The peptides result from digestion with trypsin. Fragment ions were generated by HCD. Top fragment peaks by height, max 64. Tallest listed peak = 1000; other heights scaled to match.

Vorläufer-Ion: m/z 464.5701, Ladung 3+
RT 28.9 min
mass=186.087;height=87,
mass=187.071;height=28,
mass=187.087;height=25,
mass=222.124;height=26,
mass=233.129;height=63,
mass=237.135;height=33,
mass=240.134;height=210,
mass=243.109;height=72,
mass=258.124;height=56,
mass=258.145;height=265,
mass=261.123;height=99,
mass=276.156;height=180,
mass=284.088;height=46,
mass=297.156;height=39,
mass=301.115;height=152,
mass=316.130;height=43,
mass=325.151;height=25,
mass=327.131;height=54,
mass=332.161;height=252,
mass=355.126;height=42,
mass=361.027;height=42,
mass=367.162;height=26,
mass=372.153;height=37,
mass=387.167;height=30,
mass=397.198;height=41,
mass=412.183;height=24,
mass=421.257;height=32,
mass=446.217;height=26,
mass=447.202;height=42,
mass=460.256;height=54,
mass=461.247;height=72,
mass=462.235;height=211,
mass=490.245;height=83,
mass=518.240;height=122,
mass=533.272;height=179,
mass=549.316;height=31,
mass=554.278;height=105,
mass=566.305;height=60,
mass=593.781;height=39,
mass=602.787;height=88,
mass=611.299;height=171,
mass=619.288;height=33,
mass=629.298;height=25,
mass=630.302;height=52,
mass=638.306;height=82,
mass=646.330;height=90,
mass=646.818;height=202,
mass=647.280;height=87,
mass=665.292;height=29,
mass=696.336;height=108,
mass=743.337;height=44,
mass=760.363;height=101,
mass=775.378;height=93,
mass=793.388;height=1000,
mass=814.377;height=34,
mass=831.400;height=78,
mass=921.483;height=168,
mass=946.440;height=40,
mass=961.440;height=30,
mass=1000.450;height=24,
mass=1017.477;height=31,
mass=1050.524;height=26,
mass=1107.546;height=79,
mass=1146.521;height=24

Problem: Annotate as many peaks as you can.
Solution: 276.156 y2 | 462.235 y3 | 533.272 y4 | 696.336 y5 | 793.388 y6 | 397.198 y6^2 | 921.483 y7 | 461.247 y7^2 | 1050.524 y8 | 1107.546 y9 | 554.278 y9^2 | 611.299 y10^2 | 646.818 y11^2 | 258.145 y2-H2O | 775.378 y6-H2O | 602.787 y10-NH3^2 | 638.306 y11-NH3^2 | 325.151 b4-NH3 | 186.087 internal-AN | 187.071 internal-GE | 233.129 internal-PY-CO | 243.109 internal-ANG | 258.124 internal-AW | 261.123 internal-PY | 301.115 internal-NGE | 316.130 internal-WE | 332.161 internal-PYA | 372.153 internal-ANGE | 387.167 internal-AWE | 460.256 internal-KPYA | 518.240 internal-PYAW | 647.280 internal-PYAWE

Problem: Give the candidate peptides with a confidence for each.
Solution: VANGEKPYAWEK
Posterior probability: 0.99
Not ruled out: nothing close

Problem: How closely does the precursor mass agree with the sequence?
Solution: Computed m/z 464.5700, giving +0.3 ppm error.